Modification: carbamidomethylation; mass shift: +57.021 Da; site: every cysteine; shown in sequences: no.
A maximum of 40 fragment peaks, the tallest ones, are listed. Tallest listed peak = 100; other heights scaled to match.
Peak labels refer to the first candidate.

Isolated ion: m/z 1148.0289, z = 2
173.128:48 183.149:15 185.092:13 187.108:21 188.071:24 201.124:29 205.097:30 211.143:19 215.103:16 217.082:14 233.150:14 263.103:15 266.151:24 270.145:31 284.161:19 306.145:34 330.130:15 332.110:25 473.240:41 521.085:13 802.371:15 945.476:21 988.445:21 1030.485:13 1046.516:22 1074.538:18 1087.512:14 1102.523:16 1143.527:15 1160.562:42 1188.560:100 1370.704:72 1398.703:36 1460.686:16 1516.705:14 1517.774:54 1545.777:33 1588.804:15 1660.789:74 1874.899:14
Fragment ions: 1188.560 = b12 | 1660.789 = b16 | 1370.704 = a14 | 1517.774 = a15 | 173.128 = a2 | 1160.562 = a12 | 473.240 = b5 | 1398.703 = b14 | 306.145 = y2 | 1545.777 = b15 | 270.145 = b3-H2O | 205.097 = y1 | 201.124 = b2 | 332.110 = DDT internal | 187.108 = DV-CO internal | 945.476 = b10 | 211.143 = PL internal | 1074.538 = b11 | 215.103 = DV internal | 183.149 = PL-CO internal | 330.130 = DVD internal | 263.103 = FD internal | 1874.899 = b18 | 217.082 = DT internal
Candidate peptides:
#1 SISANTGASRENPLFDVDDTW, 0.99
Chemical formula: C98H147N27O37; Precursor mass error: -0.8 ppm; Explained intensity: 75%; Species: Caenorhabditis elegans; Cleavage: one end was not made by the enzyme; Order taken from the database: S1-I2, S3-N5, T6-R10, P13-L14, V17-D18

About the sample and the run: Sample origin: Caenorhabditis elegans. Conditions of this sample: strain: syp-4::ha(ie29); gfp::cosa-1(meIs8); genotype: HA-tagged SYP-4, GFP-tagged COSA-1; material: meiotic nuclei from germline; time: young adult (48 hours after L1); medium: peptone-enriched nematode growth medium with E. coli OP50; treatment: bait: anti-HA antibody (SYP-4::HA); extract: anti-HA immunoprecipitation, in-gel digestion. The digesting enzyme was chymotrypsin.